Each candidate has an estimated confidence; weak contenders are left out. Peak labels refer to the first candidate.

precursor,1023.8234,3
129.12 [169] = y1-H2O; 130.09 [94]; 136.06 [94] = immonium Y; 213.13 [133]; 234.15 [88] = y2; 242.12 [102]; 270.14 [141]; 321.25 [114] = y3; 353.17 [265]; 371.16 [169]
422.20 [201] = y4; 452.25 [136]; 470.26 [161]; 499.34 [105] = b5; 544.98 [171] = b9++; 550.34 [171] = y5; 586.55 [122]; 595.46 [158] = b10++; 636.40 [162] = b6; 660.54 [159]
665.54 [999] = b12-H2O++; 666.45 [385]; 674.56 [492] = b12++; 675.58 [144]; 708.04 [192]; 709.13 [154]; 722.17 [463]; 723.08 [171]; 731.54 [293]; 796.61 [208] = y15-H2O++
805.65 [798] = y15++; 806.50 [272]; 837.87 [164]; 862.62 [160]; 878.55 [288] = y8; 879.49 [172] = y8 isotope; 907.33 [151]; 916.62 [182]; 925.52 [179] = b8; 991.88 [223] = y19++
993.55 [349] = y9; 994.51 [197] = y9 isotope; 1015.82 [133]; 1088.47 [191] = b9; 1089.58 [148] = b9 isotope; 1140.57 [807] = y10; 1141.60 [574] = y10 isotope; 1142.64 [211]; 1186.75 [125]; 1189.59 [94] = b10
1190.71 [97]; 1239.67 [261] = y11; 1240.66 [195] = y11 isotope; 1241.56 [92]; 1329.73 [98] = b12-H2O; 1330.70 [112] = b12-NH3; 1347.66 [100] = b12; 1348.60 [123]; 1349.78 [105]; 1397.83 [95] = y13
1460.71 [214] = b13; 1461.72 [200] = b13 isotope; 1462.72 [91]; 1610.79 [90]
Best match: KGDVVHCWYTGTLPDGTVFDTNIQTSSK
Estimated confidence: 0.99
Formula: C135H205N35O45S
Precursor error: -2.1 ppm
Bond coverage: 16 of 27
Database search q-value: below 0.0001
Protein: Peptidyl-prolyl cis-trans isomerase FKBP3 (Fkbp3, Q62446)
Position in protein: 127-154
Protein's organism: Mus musculus
Precursor neutral mass: 3068.448 Da
Order not fixed by the main ion series: K1-V5, C7-W8, G11-T12, P14-D15, G16-T17, T21-I23, S27-K28

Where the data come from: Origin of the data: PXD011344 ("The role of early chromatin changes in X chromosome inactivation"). Source organism: Mus musculus. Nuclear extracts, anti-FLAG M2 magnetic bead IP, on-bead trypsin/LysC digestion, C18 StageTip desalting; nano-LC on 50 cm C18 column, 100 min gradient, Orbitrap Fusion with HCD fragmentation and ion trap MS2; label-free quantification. Sample conditions: strain: TX1072 female embryonic stem cell line or derived clone; material: embryonic stem cell nuclear extract; extract: anti-FLAG immunoprecipitation, on-bead digest. Digest: trypsin. Instrument and fragmentation method: Orbitrap Fusion, HCD. Low-resolution MS/MS; allow 0.5 m/z on fragment masses.